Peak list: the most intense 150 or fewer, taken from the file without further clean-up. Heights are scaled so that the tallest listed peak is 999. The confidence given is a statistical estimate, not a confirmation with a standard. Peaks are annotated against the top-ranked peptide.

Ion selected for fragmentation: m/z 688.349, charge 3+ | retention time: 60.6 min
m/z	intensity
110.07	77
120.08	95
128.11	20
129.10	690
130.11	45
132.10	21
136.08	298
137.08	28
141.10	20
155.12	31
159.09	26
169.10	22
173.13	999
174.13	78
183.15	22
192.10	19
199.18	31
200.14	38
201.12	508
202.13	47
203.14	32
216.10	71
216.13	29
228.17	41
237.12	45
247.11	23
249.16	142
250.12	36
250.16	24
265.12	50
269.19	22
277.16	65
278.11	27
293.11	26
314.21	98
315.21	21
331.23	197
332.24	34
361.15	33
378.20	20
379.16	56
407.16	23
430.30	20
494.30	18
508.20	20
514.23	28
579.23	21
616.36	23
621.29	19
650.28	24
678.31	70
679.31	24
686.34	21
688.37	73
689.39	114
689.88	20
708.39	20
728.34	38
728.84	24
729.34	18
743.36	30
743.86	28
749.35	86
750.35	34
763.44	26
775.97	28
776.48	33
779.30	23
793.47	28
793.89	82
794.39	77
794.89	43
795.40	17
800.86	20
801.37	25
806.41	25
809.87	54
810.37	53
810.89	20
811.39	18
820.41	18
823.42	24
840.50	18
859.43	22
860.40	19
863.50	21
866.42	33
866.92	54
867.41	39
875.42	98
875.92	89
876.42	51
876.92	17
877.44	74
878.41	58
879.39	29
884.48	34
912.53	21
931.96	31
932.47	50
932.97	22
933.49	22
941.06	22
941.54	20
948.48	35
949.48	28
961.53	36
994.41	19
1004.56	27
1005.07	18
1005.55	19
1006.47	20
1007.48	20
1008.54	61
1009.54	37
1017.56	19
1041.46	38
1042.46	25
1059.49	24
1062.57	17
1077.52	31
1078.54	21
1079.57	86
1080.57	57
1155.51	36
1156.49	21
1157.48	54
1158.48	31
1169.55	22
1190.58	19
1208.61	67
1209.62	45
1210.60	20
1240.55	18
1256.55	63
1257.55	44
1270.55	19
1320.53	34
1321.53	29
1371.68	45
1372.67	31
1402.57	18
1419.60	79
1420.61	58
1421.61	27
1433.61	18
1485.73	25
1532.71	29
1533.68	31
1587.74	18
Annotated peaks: 132.10 y1+ | 136.08 imm. Y | 137.08 imm. Y M+1 | 173.13 a2+ | 174.13 a2+ M+1 | 200.14 internal-KA | 201.12 b2+ | 202.13 b2+ M+1 | 203.14 y2+ | 216.10 internal-TN | 228.17 internal-VK | 237.12 internal-YT-CO | 247.11 internal-YT-H2O | 249.16 internal-IY-CO | 250.12 internal-NY-CO | 250.16 internal-IY-CO M+1 | 265.12 internal-YT | 277.16 internal-IY | 278.11 internal-NY | 293.11 internal-YE | 314.21 b3+ | 315.21 b3+ M+1 | 331.23 y3+ | 332.24 y3+ M+1 | 361.15 internal-YTN-H2O | 378.20 internal-IYT | 379.16 internal-YTN | 407.16 internal-NYE | 430.30 y4+ | 508.20 internal-TNYE | 686.34 y12++ | 708.39 y6+ | 743.36 y13++ | 743.86 y13++ M+1 | 793.89 y14++ | 794.39 y14++ M+1 | 794.89 y14++ M+2 | 823.42 y7+ | 866.42 y15-H2O++ | 866.92 y15-H2O++ M+1 | 875.42 y15++ | 875.92 y15++ M+1 | 876.42 y15++ M+2 | 876.92 y15++ M+3 | 931.96 y16++ | 932.47 y16++ M+1 | 932.97 y16++ M+2 | 1008.54 y9+ | 1009.54 y9+ M+1 | 1079.57 y10+ | 1080.57 y10+ M+1 | 1208.61 y11+ | 1209.62 y11+ M+1 | 1371.68 y12+ | 1372.67 y12+ M+1 | 1485.73 y13+
Match: SLIYTNYEAGKDDYVKAL (prob. 0.99)
Modifications: none
Calculated mass: 2062.0259 Da
Backbone bonds with an ion: 14 of 17
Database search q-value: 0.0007
Protein match: Glutathione S-transferase P (GSTP1, P09211)
Taxon: Homo sapiens
Residues the ladder does not order: S1-L2, G10-K11, D13-Y14

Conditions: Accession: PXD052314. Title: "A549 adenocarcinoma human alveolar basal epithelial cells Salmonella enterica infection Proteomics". Species listed for the study: Escherichia coli and Homo sapiens. The peptides were measured without protease digestion. Instrument used: Orbitrap Exploris 480. Fragmentation used: HCD.